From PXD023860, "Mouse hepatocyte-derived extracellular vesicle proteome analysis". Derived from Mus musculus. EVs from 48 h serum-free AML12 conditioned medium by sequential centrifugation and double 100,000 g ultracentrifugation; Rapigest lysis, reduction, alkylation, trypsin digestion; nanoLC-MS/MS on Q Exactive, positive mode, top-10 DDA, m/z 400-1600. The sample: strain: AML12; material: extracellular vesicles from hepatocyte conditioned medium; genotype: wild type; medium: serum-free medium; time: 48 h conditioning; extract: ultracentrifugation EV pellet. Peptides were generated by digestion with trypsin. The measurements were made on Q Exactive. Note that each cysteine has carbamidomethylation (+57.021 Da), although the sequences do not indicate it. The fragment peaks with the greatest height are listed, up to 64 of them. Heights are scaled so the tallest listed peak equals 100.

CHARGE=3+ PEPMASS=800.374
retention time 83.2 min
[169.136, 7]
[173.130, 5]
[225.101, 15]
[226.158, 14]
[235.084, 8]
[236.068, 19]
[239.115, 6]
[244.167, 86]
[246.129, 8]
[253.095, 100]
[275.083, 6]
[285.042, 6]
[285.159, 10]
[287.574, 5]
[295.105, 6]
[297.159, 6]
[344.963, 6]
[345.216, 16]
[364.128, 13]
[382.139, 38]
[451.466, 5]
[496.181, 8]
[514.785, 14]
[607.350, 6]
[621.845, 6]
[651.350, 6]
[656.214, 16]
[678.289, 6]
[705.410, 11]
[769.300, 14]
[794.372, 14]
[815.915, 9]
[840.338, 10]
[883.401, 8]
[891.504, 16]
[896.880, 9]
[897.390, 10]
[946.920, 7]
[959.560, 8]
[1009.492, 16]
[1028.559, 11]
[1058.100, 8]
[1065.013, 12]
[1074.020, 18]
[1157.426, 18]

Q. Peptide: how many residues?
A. 21 amino acid residues.

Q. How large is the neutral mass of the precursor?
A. The expression (m/z − 1.00728) × 3 evaluates to 2398.100 Da.

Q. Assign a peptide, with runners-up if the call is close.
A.
1. DHENCISGEDITHNGIVYTPK - confident

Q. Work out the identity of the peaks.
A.
* 253.095 = b2
* 244.167 = y2
* 382.139 = b3
* 1157.426 = b10
* 1074.020 = y19++
* 345.216 = y3
* 1009.492 = y18++
* 656.214 = b5
* 891.504 = y8
* 225.101 = a2
* 769.300 = b6
* 794.372 = p-H2O+++
* 514.785 = y9++
* 226.158 = y2-H2O
* 364.128 = b3-H2O
* 1065.013 = y19-H2O++
* 1028.559 = y9
* 285.159 = internal NGI
* 840.338 = b15++
* 815.915 = y15++
* 896.880 = b16++
* 246.129 = y4-NH3++
* 235.084 = b2-H2O
* 496.181 = b4
* 239.115 = internal TH
* 275.083 = internal NC
* 621.845 = y11++
* 607.350 = y5